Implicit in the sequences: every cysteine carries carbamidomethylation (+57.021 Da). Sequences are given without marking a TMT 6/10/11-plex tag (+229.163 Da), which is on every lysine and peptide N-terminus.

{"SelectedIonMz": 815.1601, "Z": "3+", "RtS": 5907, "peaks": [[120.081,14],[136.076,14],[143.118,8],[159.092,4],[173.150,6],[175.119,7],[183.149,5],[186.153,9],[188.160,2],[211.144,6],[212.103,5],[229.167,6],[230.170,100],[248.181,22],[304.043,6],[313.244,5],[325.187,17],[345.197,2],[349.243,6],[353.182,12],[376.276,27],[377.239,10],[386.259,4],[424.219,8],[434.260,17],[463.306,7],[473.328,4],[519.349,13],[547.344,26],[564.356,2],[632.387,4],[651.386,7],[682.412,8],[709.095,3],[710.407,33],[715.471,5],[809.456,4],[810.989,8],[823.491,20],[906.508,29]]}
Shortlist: {"FGLYLPLFKPSASTSK": "very high, 99%"}
Mods: only the fixed ones | Calculated monoisotopic mass: 2442.4495 Da | Precursor mass error: +3.7 ppm | Intensity explained: 74% | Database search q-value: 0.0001 | Protein: Electrogenic aspartate/glutamate antiporter SLC25A13, mitochondrial (Slc25a13, Q9QXX4) | Organism: Mus musculus | Order not shown by the fragments: P6-F8, S11-A12
Marked peaks:
m/z 230.170: cleaved tag
m/z 710.407: b4
m/z 906.508: y7
m/z 376.276: y1
m/z 547.344: b3
m/z 823.491: b5
m/z 434.260: b2
m/z 120.081: imm. F
m/z 136.076: imm. Y
m/z 519.349: a3
m/z 377.239: b1
m/z 682.412: a4
m/z 810.989: y11++
m/z 651.386: y4
m/z 463.306: y2
m/z 349.243: a1
m/z 211.144: internal-LP
m/z 715.471: internal-PLFK
m/z 183.149: internal-LP-CO
m/z 809.456: y6
m/z 632.387: y8++
m/z 564.356: y3

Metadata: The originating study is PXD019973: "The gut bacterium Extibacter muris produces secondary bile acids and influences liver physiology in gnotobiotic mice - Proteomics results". The sample was obtained from Mus musculus. Cleaved with trypsin. MS used: Q Exactive HF.